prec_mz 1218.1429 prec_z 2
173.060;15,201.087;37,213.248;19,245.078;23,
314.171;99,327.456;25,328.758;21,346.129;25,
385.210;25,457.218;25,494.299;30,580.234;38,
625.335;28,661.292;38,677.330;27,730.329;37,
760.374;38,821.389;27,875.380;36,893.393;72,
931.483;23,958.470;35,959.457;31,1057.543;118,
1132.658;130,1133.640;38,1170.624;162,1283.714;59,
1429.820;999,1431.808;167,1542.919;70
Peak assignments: y10 at 1132.658; y13 at 1429.820; y14 at 1542.919; b2 at 201.087; b3 at 314.171; b4 at 385.210; b7 at 730.329; b8 at 893.393; b8-H2O at 875.380; int. DE at 245.078; int. PLSPV at 494.299
Candidate sequences: {"AELATDEYIPLSPVMEGFVILK": 0.90}
PTMs: none
Error: +0.3 ppm
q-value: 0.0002
Measured neutral mass: 2434.271 Da
Order not fixed by the main ion series: A1-E2, T5-E7, P10-S12, P13-K22

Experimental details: The study covers Spodoptera frugiperda and Trichoplusia ni. Recorded for this sample: strain: High Five; material: cells; extract: tryptic peptides, high pH reversed-phase prefractionated; method: MaxQuant Andromeda peak list, HCD FTMS. Peptides were generated by digestion with trypsin. Fragment peaks have been charge-reduced to 1+ wherever their charge could be determined.